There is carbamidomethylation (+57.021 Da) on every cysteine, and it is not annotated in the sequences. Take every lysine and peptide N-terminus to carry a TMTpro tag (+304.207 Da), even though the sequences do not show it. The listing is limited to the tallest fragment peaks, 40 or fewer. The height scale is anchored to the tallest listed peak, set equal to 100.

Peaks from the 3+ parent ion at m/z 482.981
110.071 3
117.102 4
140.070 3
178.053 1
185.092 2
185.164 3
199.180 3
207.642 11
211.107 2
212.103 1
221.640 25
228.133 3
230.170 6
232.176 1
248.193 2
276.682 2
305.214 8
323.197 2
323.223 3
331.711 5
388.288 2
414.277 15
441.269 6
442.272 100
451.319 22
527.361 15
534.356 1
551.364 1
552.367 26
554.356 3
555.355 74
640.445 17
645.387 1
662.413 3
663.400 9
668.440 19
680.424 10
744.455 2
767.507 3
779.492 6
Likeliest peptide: HLIVQTK
Confidence: confident
Formula: C54[13C]14H117N13[15N]4O16 | Theoretical neutral mass: 1445.9215 Da | Intensity explained: 86% | Bond coverage: 6 of 6 | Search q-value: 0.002 | Stretches of unproven order: none
Peak labels: {"110.071": "imm(H)", "221.640": "b_1++", "228.133": "int. VQ", "305.214": "cleaved tag", "331.711": "y_3-H2O++", "414.277": "a_1", "442.272": "b_1", "451.319": "y_1", "527.361": "a_2", "534.356": "y_2-H2O", "552.367": "y_2", "555.355": "b_2", "640.445": "a_3", "662.413": "y_3-H2O", "663.400": "y_3-NH3", "668.440": "b_3", "680.424": "y_3", "767.507": "b_4", "779.492": "y_4"}

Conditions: Protein cleavage by trypsin. Instrument of acquisition: Orbitrap Exploris 480. Where isotope peaks gave a fragment's charge, it was converted to its singly charged m/z.